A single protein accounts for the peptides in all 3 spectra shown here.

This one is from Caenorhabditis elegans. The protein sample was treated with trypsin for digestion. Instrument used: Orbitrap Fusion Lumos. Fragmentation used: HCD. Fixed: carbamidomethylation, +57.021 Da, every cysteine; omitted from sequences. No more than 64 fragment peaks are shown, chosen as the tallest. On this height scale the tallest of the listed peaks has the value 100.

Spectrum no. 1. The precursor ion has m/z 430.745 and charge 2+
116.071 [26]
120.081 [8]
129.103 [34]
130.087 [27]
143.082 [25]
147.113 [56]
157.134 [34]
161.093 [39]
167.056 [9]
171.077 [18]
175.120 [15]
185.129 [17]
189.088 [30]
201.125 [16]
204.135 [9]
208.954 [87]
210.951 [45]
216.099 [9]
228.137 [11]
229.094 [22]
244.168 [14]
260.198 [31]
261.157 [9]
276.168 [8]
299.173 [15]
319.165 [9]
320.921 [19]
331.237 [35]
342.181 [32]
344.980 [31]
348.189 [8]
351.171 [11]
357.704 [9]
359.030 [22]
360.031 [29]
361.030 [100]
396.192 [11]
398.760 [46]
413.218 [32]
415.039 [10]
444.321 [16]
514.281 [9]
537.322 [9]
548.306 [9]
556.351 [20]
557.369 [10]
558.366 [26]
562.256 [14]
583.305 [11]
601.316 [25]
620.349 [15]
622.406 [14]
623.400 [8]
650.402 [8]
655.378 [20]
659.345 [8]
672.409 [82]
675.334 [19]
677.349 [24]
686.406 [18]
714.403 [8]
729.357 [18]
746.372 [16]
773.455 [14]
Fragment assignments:
147.11 y1
260.20 y2
331.24 y3
444.32 y4
558.37 y5
672.41 y6
773.46 y7
189.09 b2
129.10 y1-H2O
130.09 y1-NH3
655.38 y6-NH3
171.08 b2-H2O
161.09 a2
299.17 int NLA
342.18 int NNL
413.22 int NNLA
Suggested sequence: STNNLALK 99%

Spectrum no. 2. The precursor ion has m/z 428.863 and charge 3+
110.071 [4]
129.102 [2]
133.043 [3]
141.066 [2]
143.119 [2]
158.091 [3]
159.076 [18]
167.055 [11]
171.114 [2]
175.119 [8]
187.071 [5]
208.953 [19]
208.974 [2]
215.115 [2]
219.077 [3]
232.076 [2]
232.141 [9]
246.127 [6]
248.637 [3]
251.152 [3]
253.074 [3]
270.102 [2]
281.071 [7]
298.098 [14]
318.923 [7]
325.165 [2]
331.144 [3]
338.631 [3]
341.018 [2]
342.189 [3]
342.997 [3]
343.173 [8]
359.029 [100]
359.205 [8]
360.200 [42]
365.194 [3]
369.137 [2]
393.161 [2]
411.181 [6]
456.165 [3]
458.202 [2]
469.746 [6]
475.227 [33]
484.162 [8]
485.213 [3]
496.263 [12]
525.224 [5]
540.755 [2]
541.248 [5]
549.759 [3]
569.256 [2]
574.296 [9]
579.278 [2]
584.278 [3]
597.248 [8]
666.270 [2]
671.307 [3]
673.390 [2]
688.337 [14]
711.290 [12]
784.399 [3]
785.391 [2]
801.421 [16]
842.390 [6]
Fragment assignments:
175.12 y1
232.14 y2
360.20 y3
475.23 y4
574.30 y5
688.34 y6
801.42 y7
469.75 y8^2
549.76 y9^2
187.07 b2
484.16 b4
597.25 b5
711.29 b6
158.09 y1-NH3
215.12 y2-NH3
342.19 y3-H2O
343.17 y3-NH3
458.20 y4-NH3
671.31 y6-NH3
784.40 y7-NH3
540.76 y9-H2O^2
541.25 y9-NH3^2
159.08 a2
456.17 a4
569.26 a5
232.08 int AC
251.15 int HL
270.10 int CH-CO
298.10 int CH
365.19 int HLN
369.14 int ACH
411.18 int CHL
525.22 int CHLN
110.07 immonium H
133.04 immonium C(cam)
Suggested sequence: DACHLNVDQGR 99%

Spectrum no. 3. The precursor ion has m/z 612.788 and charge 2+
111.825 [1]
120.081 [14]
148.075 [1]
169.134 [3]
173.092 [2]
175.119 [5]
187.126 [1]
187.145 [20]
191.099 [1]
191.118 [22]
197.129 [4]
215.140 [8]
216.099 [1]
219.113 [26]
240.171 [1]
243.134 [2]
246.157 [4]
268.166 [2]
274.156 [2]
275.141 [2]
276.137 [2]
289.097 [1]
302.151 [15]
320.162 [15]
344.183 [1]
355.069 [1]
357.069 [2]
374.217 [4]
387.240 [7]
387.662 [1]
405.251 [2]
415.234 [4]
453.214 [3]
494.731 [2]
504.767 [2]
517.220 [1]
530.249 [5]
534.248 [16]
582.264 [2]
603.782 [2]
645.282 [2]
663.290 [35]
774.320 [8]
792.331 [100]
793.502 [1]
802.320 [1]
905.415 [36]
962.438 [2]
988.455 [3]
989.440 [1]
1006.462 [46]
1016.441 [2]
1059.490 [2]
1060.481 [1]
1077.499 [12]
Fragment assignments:
175.12 y1
246.16 y2
374.22 y3
534.25 y4
663.29 y5
792.33 y6
905.42 y7
453.21 y7^2
1006.46 y8
1077.50 y9
219.11 b2
320.16 b3
517.22 y4-NH3
645.28 y5-H2O
774.32 y6-H2O
387.66 y6-H2O^2
988.46 y8-H2O
989.44 y8-NH3
494.73 y8-H2O^2
1059.49 y9-H2O
1060.48 y9-NH3
530.25 y9-H2O^2
302.15 b3-H2O
415.23 b4-H2O
191.12 a2
603.78 precursor-H2O^2
173.09 int AT
187.15 int TI-CO
197.13 int TI-H2O
215.14 int TI
243.13 int IE
289.10 int CQ
344.18 int TIE
120.08 immonium F
Suggested sequence: FATIEECQAR 99%

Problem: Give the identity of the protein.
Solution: Papilin (mig-6, O76840).